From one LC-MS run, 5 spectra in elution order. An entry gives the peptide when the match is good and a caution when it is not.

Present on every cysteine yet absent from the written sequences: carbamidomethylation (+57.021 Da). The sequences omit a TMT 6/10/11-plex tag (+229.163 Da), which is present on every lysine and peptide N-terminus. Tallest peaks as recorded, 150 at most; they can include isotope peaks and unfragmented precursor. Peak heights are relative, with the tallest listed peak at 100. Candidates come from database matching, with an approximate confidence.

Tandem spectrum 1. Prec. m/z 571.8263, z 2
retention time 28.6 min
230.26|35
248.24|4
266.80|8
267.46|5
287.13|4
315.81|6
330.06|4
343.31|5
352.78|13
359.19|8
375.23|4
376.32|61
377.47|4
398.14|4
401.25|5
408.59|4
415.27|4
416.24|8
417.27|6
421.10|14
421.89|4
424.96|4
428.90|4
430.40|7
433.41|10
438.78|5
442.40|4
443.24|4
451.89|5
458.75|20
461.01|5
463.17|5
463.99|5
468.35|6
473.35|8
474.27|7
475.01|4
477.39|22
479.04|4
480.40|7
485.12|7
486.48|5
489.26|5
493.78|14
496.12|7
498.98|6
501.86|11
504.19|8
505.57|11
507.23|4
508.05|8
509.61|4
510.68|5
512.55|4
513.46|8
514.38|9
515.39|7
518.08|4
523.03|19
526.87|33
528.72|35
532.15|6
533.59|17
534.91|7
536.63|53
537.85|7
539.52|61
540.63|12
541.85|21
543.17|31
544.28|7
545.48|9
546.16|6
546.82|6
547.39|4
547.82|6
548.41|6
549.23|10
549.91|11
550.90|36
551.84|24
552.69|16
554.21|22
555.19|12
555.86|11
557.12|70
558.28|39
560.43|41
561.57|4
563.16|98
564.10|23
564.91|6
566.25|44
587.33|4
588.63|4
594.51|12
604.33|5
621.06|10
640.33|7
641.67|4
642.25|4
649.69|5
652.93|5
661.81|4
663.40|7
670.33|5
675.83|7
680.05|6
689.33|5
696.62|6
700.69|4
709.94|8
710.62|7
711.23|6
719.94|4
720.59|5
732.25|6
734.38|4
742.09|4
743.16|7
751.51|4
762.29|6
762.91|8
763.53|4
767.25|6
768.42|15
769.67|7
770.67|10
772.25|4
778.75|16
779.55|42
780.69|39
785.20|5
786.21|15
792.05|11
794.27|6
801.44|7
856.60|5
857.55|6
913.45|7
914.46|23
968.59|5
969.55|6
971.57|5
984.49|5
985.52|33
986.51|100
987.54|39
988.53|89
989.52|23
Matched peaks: no assignments
Candidate: not identified

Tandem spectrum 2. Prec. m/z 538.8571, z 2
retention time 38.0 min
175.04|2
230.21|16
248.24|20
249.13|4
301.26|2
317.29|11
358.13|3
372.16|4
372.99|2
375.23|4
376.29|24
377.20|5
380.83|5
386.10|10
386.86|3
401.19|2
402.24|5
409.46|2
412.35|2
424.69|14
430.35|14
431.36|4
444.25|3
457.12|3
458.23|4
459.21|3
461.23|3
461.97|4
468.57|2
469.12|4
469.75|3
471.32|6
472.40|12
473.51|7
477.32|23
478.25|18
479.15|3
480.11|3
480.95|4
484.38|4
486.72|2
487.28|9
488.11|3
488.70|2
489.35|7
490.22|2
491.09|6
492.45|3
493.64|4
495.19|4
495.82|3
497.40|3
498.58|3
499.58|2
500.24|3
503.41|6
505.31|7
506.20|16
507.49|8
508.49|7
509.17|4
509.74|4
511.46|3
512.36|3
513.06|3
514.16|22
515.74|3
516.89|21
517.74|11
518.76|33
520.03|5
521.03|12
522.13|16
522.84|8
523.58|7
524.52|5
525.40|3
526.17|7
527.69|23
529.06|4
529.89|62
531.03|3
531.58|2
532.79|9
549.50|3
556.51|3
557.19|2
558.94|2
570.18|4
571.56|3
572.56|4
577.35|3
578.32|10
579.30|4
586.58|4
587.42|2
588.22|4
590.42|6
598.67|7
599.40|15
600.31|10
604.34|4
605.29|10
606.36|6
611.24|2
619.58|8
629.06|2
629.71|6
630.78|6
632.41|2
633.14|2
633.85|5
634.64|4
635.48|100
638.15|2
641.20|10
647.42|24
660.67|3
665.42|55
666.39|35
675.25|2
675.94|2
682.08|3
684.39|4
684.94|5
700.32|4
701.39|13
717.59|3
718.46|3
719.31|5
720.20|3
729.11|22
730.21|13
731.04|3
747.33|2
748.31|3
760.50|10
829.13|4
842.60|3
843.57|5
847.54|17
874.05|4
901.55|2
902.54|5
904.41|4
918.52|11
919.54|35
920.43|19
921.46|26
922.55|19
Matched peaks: no assignments
Candidate: no confident match

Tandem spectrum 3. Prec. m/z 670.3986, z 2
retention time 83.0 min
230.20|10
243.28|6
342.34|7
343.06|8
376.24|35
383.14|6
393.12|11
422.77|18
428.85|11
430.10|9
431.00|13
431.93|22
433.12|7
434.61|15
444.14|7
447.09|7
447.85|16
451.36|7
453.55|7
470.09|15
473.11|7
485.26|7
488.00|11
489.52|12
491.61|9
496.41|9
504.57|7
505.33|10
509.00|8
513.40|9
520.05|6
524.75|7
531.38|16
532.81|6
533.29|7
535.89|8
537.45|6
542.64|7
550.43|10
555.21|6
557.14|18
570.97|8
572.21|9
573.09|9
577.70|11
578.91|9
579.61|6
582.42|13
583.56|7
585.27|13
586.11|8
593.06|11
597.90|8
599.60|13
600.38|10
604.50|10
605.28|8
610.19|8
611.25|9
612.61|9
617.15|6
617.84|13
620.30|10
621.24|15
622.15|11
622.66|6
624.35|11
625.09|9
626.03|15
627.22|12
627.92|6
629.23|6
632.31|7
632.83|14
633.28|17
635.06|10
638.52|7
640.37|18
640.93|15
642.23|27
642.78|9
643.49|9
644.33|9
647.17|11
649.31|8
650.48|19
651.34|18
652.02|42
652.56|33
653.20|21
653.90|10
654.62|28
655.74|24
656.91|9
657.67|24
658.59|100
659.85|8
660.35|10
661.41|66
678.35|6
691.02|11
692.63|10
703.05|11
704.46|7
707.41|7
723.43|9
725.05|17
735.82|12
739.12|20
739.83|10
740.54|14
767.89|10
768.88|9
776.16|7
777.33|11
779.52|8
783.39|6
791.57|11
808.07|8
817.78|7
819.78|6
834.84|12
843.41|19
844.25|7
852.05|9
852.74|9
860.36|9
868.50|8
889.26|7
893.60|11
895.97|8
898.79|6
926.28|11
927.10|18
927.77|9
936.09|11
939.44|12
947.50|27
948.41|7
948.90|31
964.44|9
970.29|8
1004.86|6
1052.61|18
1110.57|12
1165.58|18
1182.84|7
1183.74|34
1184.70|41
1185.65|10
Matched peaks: 860.36 is y7, 947.50 is y8 +S, 393.12 is b1 +Y, 868.50 is b5, 939.44 is b6 +A, 1052.61 is b7 +L, 1165.58 is b8 +I, 383.14 is y3-H2O, 661.41 is p-H2O²⁺, 948.41 is y8 13C
Candidate: YSFIQALIR
Estimated confidence: 0.90
Modifications: only the fixed ones; Matched intensity: 10%; Organism: Mus musculus

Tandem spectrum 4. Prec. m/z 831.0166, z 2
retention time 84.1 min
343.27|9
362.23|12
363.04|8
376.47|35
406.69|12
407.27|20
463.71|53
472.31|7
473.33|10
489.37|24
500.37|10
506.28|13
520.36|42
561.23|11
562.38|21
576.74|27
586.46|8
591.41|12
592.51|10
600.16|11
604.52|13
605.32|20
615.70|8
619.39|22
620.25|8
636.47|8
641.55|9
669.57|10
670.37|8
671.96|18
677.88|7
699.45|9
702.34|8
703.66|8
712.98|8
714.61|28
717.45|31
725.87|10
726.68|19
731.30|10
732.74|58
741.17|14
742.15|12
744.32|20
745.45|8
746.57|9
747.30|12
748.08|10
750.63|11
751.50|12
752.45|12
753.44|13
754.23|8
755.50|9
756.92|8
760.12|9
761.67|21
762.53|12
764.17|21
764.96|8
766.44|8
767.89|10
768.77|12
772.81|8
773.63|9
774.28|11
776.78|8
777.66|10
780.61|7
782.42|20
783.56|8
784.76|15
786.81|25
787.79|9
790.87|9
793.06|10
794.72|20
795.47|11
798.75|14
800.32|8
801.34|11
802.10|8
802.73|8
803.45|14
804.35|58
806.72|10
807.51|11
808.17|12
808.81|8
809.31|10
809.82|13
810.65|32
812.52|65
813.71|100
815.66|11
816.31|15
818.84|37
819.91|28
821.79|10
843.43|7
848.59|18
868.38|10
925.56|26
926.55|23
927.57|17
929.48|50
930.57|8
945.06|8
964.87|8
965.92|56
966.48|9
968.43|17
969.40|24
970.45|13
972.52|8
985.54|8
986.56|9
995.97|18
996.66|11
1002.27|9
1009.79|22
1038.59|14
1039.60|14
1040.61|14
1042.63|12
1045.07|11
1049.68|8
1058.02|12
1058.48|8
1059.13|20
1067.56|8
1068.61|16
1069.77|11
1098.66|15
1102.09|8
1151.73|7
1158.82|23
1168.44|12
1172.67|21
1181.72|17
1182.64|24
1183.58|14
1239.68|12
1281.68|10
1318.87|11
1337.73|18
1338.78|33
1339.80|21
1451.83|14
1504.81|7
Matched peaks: no assignments
Candidate: no reliable match

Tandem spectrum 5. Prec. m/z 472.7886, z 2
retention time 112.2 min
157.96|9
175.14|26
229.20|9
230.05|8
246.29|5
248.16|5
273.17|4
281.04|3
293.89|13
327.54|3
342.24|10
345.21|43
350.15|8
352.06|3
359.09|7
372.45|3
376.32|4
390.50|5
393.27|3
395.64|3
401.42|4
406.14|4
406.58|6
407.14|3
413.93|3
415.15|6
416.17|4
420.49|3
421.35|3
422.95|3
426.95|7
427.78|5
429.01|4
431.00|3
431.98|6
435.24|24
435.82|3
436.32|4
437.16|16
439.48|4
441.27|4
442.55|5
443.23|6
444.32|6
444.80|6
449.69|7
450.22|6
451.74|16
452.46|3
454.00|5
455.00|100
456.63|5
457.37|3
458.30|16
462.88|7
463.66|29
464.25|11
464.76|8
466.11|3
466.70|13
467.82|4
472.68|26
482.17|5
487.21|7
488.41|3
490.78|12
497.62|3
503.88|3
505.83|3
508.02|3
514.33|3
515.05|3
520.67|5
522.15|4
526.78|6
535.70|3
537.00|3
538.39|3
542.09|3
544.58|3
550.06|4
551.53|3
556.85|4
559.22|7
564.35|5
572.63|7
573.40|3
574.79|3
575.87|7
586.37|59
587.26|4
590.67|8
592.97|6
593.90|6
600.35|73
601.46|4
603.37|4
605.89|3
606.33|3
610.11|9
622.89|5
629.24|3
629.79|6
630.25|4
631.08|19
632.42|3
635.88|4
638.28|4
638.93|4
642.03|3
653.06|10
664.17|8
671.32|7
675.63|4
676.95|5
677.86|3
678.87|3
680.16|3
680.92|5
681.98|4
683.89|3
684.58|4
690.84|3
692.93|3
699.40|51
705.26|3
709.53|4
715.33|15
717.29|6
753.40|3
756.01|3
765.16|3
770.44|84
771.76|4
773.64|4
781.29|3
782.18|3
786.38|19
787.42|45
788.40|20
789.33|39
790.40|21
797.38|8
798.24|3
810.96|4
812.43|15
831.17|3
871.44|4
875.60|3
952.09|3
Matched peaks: no assignments
Candidate: unassigned

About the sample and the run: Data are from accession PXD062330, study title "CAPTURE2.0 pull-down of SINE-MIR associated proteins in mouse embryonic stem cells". Species of origin: Mus musculus. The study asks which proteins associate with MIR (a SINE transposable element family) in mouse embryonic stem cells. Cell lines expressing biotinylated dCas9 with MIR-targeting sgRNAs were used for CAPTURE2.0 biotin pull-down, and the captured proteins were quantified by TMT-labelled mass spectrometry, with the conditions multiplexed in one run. CAPTURE2.0 biotin pull-down eluates digested on S-Trap micro columns, TMTsixplex labelled and pooled; nanoLC on ACQUITY BEH C18 column coupled to Orbitrap Eclipse Tribrid, LC-MS/MS. The sample: strain: embryonic stem cells; material: cells; extract: CAPTURE2.0 biotin pull-down (biotinylated dCas9 with MIR-targeting sgRNAs). Enzymatic digestion was performed using trypsin. Mass spectrometer: Orbitrap Eclipse. Fragmentation method: CID. Fragments were measured at unit resolution, so match them within 0.5 m/z.